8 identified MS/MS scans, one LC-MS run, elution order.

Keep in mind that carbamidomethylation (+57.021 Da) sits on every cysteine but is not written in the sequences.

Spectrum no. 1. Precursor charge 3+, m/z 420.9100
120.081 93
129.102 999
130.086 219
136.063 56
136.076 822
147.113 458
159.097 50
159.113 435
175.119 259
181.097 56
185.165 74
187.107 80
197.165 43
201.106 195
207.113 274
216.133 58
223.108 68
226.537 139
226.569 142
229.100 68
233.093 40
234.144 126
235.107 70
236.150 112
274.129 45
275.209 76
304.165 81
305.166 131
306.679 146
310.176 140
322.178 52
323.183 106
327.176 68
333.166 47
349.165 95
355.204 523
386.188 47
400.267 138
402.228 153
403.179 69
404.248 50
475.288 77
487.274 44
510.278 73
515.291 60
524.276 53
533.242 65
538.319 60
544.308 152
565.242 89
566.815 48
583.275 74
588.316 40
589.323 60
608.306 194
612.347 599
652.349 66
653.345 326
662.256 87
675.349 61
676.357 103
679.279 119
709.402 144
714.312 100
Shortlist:
  KLAEESKASAVK (high)
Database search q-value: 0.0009 | Species: Fervidobacterium pennivorans
Assigned peaks:
120.081 93 n/a
129.102 999 y1-H2O
130.086 219 y1-NH3
136.063 56 n/a
136.076 822 n/a
147.113 458 y1
159.097 50 n/a
159.113 435 y3^2
175.119 259 n/a
181.097 56 n/a
185.165 74 n/a
187.107 80 n/a
197.165 43 n/a
201.106 195 n/a
207.113 274 n/a
216.133 58 n/a
223.108 68 n/a
226.537 139 n/a
226.569 142 n/a
229.100 68 n/a
233.093 40 n/a
234.144 126 n/a
235.107 70 n/a
236.150 112 n/a
274.129 45 n/a
275.209 76 n/a
304.165 81 n/a
305.166 131 n/a
306.679 146 n/a
310.176 140 n/a
322.178 52 n/a
323.183 106 n/a
327.176 68 n/a
333.166 47 n/a
349.165 95 n/a
355.204 523 n/a
386.188 47 n/a
400.267 138 n/a
402.228 153 n/a
403.179 69 n/a
404.248 50 y4
475.288 77 y5
487.274 44 n/a
510.278 73 n/a
515.291 60 n/a
524.276 53 n/a
533.242 65 n/a
538.319 60 n/a
544.308 152 n/a
565.242 89 n/a
566.815 48 y11^2
583.275 74 n/a
588.316 40 n/a
589.323 60 n/a
608.306 194 n/a
612.347 599 n/a
652.349 66 n/a
653.345 326 n/a
662.256 87 n/a
675.349 61 n/a
676.357 103 n/a
679.279 119 n/a
709.402 144 n/a
714.312 100 n/a

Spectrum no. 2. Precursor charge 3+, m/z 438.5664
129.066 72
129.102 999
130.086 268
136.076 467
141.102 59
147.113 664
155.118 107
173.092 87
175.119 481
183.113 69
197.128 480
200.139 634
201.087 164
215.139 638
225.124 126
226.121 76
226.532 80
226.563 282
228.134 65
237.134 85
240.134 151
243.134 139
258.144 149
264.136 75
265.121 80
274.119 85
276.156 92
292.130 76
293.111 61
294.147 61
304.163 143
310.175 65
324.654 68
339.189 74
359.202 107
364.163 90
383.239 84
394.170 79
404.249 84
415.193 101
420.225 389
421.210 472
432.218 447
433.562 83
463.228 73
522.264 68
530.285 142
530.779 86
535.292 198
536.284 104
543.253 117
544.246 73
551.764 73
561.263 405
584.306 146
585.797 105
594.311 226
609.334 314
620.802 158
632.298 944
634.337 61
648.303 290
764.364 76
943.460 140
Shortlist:
  IEKGNYPEHVK (very high)
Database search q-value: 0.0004 | Species: Fervidobacterium pennivorans
Assigned peaks:
129.066 72 n/a
129.102 999 y1-H2O
130.086 268 y1-NH3
136.076 467 Imm-Y
141.102 59 n/a
147.113 664 y1
155.118 107 n/a
173.092 87 n/a
175.119 481 n/a
183.113 69 n/a
197.128 480 n/a
200.139 634 n/a
201.087 164 n/a
215.139 638 a2
225.124 126 b2-H2O
226.121 76 n/a
226.532 80 n/a
226.563 282 n/a
228.134 65 n/a
237.134 85 n/a
240.134 151 n/a
243.134 139 b2
258.144 149 n/a
264.136 75 n/a
265.121 80 n/a
274.119 85 n/a
276.156 92 n/a
292.130 76 n/a
293.111 61 n/a
294.147 61 n/a
304.163 143 n/a
310.175 65 n/a
324.654 68 n/a
339.189 74 n/a
359.202 107 n/a
364.163 90 int(PEH)
383.239 84 y3
394.170 79 n/a
404.249 84 n/a
415.193 101 n/a
420.225 389 n/a
421.210 472 n/a
432.218 447 n/a
433.562 83 n/a
463.228 73 y8-H2O^2
522.264 68 n/a
530.285 142 n/a
530.779 86 n/a
535.292 198 n/a
536.284 104 y9^2
543.253 117 n/a
544.246 73 n/a
551.764 73 n/a
561.263 405 n/a
584.306 146 n/a
585.797 105 n/a
594.311 226 n/a
609.334 314 y5
620.802 158 n/a
632.298 944 n/a
634.337 61 n/a
648.303 290 n/a
764.364 76 n/a
943.460 140 y8

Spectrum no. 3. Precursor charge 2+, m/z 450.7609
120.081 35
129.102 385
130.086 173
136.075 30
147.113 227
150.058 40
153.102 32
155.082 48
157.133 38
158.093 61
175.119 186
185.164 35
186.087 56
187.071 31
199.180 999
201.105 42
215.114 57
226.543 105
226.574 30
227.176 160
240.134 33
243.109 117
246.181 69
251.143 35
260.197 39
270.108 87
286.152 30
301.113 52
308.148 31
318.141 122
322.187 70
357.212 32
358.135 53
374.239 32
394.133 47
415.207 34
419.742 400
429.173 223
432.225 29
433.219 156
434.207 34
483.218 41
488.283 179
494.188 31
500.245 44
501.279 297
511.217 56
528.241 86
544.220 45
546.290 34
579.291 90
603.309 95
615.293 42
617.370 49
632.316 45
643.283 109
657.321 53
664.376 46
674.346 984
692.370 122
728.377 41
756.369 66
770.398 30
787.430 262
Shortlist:
  IIADNQVK (very high)
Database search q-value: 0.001 | Species: Fervidobacterium pennivorans
Assigned peaks:
120.081 35 n/a
129.102 385 y1-H2O
130.086 173 y1-NH3
136.075 30 n/a
147.113 227 y1
150.058 40 n/a
153.102 32 n/a
155.082 48 n/a
157.133 38 n/a
158.093 61 n/a
175.119 186 n/a
185.164 35 n/a
186.087 56 n/a
187.071 31 int(AD)
199.180 999 a2
201.105 42 n/a
215.114 57 int(NQ-CO)
226.543 105 n/a
226.574 30 n/a
227.176 160 b2
240.134 33 n/a
243.109 117 int(NQ)
246.181 69 y2
251.143 35 n/a
260.197 39 n/a
270.108 87 n/a
286.152 30 n/a
301.113 52 int(ADN)
308.148 31 n/a
318.141 122 n/a
322.187 70 n/a
357.212 32 y3-NH3
358.135 53 int(DNQ)
374.239 32 y3
394.133 47 n/a
415.207 34 n/a
419.742 400 n/a
429.173 223 int(ADNQ)
432.225 29 n/a
433.219 156 n/a
434.207 34 n/a
483.218 41 n/a
488.283 179 y4
494.188 31 n/a
500.245 44 n/a
501.279 297 n/a
511.217 56 n/a
528.241 86 n/a
544.220 45 n/a
546.290 34 n/a
579.291 90 n/a
603.309 95 y5
615.293 42 n/a
617.370 49 n/a
632.316 45 n/a
643.283 109 n/a
657.321 53 y6-NH3
664.376 46 n/a
674.346 984 y6
692.370 122 n/a
728.377 41 n/a
756.369 66 n/a
770.398 30 y7-NH3
787.430 262 y7

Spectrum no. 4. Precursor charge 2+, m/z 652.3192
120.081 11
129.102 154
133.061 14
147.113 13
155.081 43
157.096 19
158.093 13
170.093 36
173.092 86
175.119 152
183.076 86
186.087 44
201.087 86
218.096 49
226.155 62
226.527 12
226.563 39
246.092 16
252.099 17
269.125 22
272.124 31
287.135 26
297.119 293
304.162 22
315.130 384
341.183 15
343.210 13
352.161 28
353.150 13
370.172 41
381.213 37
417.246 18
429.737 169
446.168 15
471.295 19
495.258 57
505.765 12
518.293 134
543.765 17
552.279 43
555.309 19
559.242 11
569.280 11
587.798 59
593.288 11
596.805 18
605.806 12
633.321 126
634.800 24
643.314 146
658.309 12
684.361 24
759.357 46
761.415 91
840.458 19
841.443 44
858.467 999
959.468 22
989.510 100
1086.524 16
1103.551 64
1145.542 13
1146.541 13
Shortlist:
  EANMPKDTIER (very high)
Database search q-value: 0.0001 | Species: Fervidobacterium pennivorans
Assigned peaks:
120.081 11 n/a
129.102 154 n/a
133.061 14 n/a
147.113 13 n/a
155.081 43 n/a
157.096 19 n/a
158.093 13 y1-NH3
170.093 36 n/a
173.092 86 a2
175.119 152 y1
183.076 86 b2-H2O
186.087 44 int(AN)
201.087 86 b2
218.096 49 int(NM-CO)
226.155 62 int(PK)
226.527 12 n/a
226.563 39 n/a
246.092 16 int(NM)
252.099 17 n/a
269.125 22 n/a
272.124 31 n/a
287.135 26 a3
297.119 293 b3-H2O
304.162 22 y2
315.130 384 b3
341.183 15 int(PKD)
343.210 13 n/a
352.161 28 n/a
353.150 13 n/a
370.172 41 n/a
381.213 37 y6^2
417.246 18 y3
429.737 169 y7^2
446.168 15 b4
471.295 19 n/a
495.258 57 y8^2
505.765 12 n/a
518.293 134 y4
543.765 17 y9-NH3^2
552.279 43 y9^2
555.309 19 int(PKDTI)
559.242 11 n/a
569.280 11 n/a
587.798 59 y10^2
593.288 11 n/a
596.805 18 n/a
605.806 12 n/a
633.321 126 y5
634.800 24 n/a
643.314 146 prec-H2O^2
658.309 12 n/a
684.361 24 n/a
759.357 46 n/a
761.415 91 y6
840.458 19 y7-H2O
841.443 44 y7-NH3
858.467 999 y7
959.468 22 n/a
989.510 100 y8
1086.524 16 y9-NH3
1103.551 64 y9
1145.542 13 n/a
1146.541 13 n/a

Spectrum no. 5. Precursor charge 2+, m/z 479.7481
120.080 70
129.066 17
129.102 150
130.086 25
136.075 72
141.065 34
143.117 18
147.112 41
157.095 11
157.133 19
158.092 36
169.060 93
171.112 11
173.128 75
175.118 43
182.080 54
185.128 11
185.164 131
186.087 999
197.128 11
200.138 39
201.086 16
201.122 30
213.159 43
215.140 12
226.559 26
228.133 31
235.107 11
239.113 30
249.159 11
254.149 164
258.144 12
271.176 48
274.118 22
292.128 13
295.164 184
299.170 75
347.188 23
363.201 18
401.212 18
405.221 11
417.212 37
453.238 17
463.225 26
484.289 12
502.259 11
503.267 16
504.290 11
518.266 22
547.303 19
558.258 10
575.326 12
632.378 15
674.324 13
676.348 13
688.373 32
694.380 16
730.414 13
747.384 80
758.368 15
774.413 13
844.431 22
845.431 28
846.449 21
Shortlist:
  TVSLYTM[Oxidation]K (high)
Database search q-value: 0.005 | Species: Fervidobacterium pennivorans
Assigned peaks:
120.080 70 n/a
129.066 17 n/a
129.102 150 y1-H2O
130.086 25 y1-NH3
136.075 72 Imm-Y
141.065 34 n/a
143.117 18 n/a
147.112 41 y1
157.095 11 n/a
157.133 19 n/a
158.092 36 n/a
169.060 93 n/a
171.112 11 n/a
173.128 75 a2
175.118 43 n/a
182.080 54 n/a
185.128 11 n/a
185.164 131 n/a
186.087 999 n/a
197.128 11 n/a
200.138 39 n/a
201.086 16 n/a
201.122 30 b2
213.159 43 n/a
215.140 12 n/a
226.559 26 n/a
228.133 31 n/a
235.107 11 n/a
239.113 30 n/a
249.159 11 n/a
254.149 164 n/a
258.144 12 n/a
271.176 48 n/a
274.118 22 n/a
292.128 13 n/a
295.164 184 n/a
299.170 75 n/a
347.188 23 n/a
363.201 18 n/a
401.212 18 n/a
405.221 11 n/a
417.212 37 n/a
453.238 17 n/a
463.225 26 n/a
484.289 12 n/a
502.259 11 n/a
503.267 16 n/a
504.290 11 n/a
518.266 22 n/a
547.303 19 n/a
558.258 10 y4
575.326 12 n/a
632.378 15 n/a
674.324 13 n/a
676.348 13 n/a
688.373 32 n/a
694.380 16 y6-CH4SO
730.414 13 n/a
747.384 80 n/a
758.368 15 y6
774.413 13 n/a
844.431 22 n/a
845.431 28 n/a
846.449 21 n/a

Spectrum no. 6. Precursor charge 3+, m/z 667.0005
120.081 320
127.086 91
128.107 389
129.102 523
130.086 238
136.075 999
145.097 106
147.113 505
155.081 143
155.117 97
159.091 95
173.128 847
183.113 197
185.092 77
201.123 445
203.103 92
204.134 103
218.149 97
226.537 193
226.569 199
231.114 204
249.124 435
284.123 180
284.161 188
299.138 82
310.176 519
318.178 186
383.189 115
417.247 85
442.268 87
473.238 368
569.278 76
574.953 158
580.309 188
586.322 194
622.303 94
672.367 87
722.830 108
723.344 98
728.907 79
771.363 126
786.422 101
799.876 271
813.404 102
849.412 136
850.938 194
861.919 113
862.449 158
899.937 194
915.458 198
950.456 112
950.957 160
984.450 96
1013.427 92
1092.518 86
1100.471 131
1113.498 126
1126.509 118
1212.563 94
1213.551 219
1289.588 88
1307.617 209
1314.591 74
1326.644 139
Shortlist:
  VTTVGPHSQDDYLLYYK (very high)
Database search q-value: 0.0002 | Species: Fervidobacterium pennivorans
Assigned peaks:
120.081 320 n/a
127.086 91 int(GP-CO)
128.107 389 n/a
129.102 523 y1-H2O
130.086 238 y1-NH3
136.075 999 Imm-Y
145.097 106 n/a
147.113 505 y1
155.081 143 int(GP)
155.117 97 n/a
159.091 95 n/a
173.128 847 a2
183.113 197 b2-H2O
185.092 77 int(TT-H2O)
201.123 445 b2
203.103 92 int(TT)
204.134 103 n/a
218.149 97 n/a
226.537 193 n/a
226.569 199 n/a
231.114 204 n/a
249.124 435 n/a
284.123 180 n/a
284.161 188 b3-H2O
299.138 82 n/a
310.176 519 y2
318.178 186 n/a
383.189 115 n/a
417.247 85 n/a
442.268 87 n/a
473.238 368 y3
569.278 76 n/a
574.953 158 n/a
580.309 188 n/a
586.322 194 y4
622.303 94 n/a
672.367 87 n/a
722.830 108 y11^2
723.344 98 n/a
728.907 79 n/a
771.363 126 y12^2
786.422 101 n/a
799.876 271 y13^2
813.404 102 n/a
849.412 136 y14^2
850.938 194 n/a
861.919 113 n/a
862.449 158 n/a
899.937 194 y15^2
915.458 198 n/a
950.456 112 y16^2
950.957 160 y16^2 iso1
984.450 96 n/a
1013.427 92 n/a
1092.518 86 y8
1100.471 131 n/a
1113.498 126 n/a
1126.509 118 n/a
1212.563 94 n/a
1213.551 219 n/a
1289.588 88 y10-H2O
1307.617 209 y10
1314.591 74 n/a
1326.644 139 n/a
Probably mixed in: EFPGEVKVEGDTMYVNGK (3+), giving y2 204.134, y3 318.178, y4 417.247, y5 580.309, y9 984.450

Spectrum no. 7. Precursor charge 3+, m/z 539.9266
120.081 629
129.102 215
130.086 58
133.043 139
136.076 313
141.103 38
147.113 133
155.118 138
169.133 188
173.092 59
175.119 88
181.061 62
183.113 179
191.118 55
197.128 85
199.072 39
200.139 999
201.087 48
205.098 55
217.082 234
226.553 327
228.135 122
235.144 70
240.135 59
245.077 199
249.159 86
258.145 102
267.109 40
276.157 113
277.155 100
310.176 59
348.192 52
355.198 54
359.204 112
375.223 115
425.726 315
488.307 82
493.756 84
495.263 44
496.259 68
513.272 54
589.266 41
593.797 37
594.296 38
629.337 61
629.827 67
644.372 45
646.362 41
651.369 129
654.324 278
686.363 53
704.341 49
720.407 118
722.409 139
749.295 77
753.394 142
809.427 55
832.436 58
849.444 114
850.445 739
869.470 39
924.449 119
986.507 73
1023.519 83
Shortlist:
  AEKEMCFAYLVEK (very high)
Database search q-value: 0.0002 | Species: Fervidobacterium pennivorans
Assigned peaks:
120.081 629 Imm-F
129.102 215 y1-H2O
130.086 58 y1-NH3
133.043 139 Imm-C(cam)
136.076 313 Imm-Y
141.103 38 n/a
147.113 133 y1
155.118 138 n/a
169.133 188 n/a
173.092 59 a2
175.119 88 n/a
181.061 62 n/a
183.113 179 n/a
191.118 55 n/a
197.128 85 n/a
199.072 39 n/a
200.139 999 n/a
201.087 48 b2
205.098 55 n/a
217.082 234 n/a
226.553 327 n/a
228.135 122 n/a
235.144 70 n/a
240.135 59 n/a
245.077 199 n/a
249.159 86 n/a
258.145 102 y2-H2O
267.109 40 n/a
276.157 113 y2
277.155 100 n/a
310.176 59 n/a
348.192 52 int(AYL)
355.198 54 n/a
359.204 112 n/a
375.223 115 y3
425.726 315 n/a
488.307 82 y4
493.756 84 n/a
495.263 44 int(FAYL)
496.259 68 n/a
513.272 54 n/a
589.266 41 b5
593.797 37 n/a
594.296 38 n/a
629.337 61 n/a
629.827 67 n/a
644.372 45 n/a
646.362 41 n/a
651.369 129 y5
654.324 278 n/a
686.363 53 n/a
704.341 49 n/a
720.407 118 n/a
722.409 139 y6
749.295 77 b6
753.394 142 n/a
809.427 55 n/a
832.436 58 n/a
849.444 114 n/a
850.445 739 n/a
869.470 39 y7
924.449 119 n/a
986.507 73 n/a
1023.519 83 n/a
Probably mixed in: FGIIYVDYNTQKR (3+), giving y1 175.119, b2 205.098, y5 646.362, y6 809.427, y7 924.449, y8 1023.519

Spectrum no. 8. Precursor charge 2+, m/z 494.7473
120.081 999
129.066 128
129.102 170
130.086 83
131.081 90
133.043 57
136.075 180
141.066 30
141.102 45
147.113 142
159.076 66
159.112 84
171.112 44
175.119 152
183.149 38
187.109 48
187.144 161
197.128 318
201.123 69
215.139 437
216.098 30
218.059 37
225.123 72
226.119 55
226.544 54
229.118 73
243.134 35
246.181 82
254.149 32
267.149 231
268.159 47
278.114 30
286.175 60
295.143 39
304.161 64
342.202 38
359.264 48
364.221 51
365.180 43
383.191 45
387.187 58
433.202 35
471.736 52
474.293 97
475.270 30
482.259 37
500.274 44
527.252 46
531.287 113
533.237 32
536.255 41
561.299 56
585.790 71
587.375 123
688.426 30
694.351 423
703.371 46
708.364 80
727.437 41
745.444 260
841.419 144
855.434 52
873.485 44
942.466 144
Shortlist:
  FFYNLER (very high)
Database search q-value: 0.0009 | Species: Fervidobacterium pennivorans
Assigned peaks:
120.081 999 Imm-F
129.066 128 n/a
129.102 170 n/a
130.086 83 n/a
131.081 90 n/a
133.043 57 n/a
136.075 180 Imm-Y
141.066 30 n/a
141.102 45 n/a
147.113 142 n/a
159.076 66 n/a
159.112 84 n/a
171.112 44 n/a
175.119 152 y1
183.149 38 n/a
187.109 48 n/a
187.144 161 n/a
197.128 318 n/a
201.123 69 n/a
215.139 437 n/a
216.098 30 n/a
218.059 37 n/a
225.123 72 n/a
226.119 55 n/a
226.544 54 n/a
229.118 73 n/a
243.134 35 n/a
246.181 82 n/a
254.149 32 n/a
267.149 231 a2
268.159 47 n/a
278.114 30 n/a
286.175 60 n/a
295.143 39 b2
304.161 64 y2
342.202 38 n/a
359.264 48 n/a
364.221 51 n/a
365.180 43 n/a
383.191 45 n/a
387.187 58 n/a
433.202 35 n/a
471.736 52 n/a
474.293 97 n/a
475.270 30 n/a
482.259 37 n/a
500.274 44 n/a
527.252 46 n/a
531.287 113 y4
533.237 32 n/a
536.255 41 n/a
561.299 56 n/a
585.790 71 n/a
587.375 123 n/a
688.426 30 n/a
694.351 423 y5
703.371 46 n/a
708.364 80 n/a
727.437 41 n/a
745.444 260 n/a
841.419 144 y6
855.434 52 n/a
873.485 44 n/a
942.466 144 n/a
Probably mixed in: EIGTLDLVK (2+), giving y1 147.113, b2 243.134, y2 246.181, y3 359.264, y4 474.293, y5 587.375, y6 688.426, y7 745.444

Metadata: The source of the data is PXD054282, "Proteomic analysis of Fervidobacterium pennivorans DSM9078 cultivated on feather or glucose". Source organism: Fervidobacterium pennivorans DSM 9078. Conditions of this sample: strain: DSM 9078; genome: CP003260. The peptides come from proteins digested with trypsin. The instrument used was Orbitrap Exploris 480.